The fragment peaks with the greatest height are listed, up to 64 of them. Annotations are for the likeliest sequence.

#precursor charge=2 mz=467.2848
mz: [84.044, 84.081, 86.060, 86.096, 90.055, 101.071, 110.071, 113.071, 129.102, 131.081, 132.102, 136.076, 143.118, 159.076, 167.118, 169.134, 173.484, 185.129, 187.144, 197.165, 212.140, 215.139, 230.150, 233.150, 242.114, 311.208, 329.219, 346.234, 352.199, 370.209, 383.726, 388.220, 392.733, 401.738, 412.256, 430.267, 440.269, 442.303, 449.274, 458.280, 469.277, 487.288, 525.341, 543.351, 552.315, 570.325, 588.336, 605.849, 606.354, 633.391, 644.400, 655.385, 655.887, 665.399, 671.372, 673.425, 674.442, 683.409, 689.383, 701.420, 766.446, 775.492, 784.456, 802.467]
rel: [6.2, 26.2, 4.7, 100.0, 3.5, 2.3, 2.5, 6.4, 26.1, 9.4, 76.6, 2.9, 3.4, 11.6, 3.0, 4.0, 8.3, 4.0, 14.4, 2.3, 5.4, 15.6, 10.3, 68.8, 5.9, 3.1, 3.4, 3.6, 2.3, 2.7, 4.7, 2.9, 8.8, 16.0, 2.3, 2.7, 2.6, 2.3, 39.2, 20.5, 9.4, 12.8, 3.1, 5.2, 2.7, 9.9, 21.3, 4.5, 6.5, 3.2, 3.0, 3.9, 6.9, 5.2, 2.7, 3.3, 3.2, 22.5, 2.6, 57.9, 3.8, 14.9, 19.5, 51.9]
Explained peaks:
- y1 +L, 132.102
- y2 +T, 233.150
- y3 +I, 346.234
- y6 +KVT, 674.442
- y7 +T, 775.492
- b2 +GT, 159.076
- b4 +TK, 388.220
- b5 +V, 487.288
- b6 +T, 588.336
- b7 +I, 701.420
- b8 +T, 802.467
- b8²⁺, 401.738
- y2-H2O, 215.139
- b3-H2O, 242.114
- b4-H2O, 370.209
- b5-H2O, 469.277
- b6-H2O, 570.325
- b7-H2O, 683.409
- b8-H2O, 784.456
- b8-H2O²⁺, 392.733
- a2, 131.081
- a7, 673.425
- precursor-H2O²⁺, 458.280
- int TK-H2O, 212.140
- int TK, 230.150
- int TKV-H2O, 311.208
- int TKV, 329.219
- int TTKV, 430.267
- int KVTI, 442.303
- K-NH3 immonium, 84.081
- L/I immonium, 86.096
ID: GTTKVTITL 99%
Mods: none
Calculated mass: 932.5542 Da
Mass error: +0.9 ppm
Intensity explained: 76%
Cleavages seen: 7 of 8
Protein: Cadherin-11 (CDH11, P55287)
Taxon: Homo sapiens

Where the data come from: The sample was taken from Homo sapiens. Digestion: none; peptides measured without protease treatment. These are HCD spectra acquired on Orbitrap Fusion.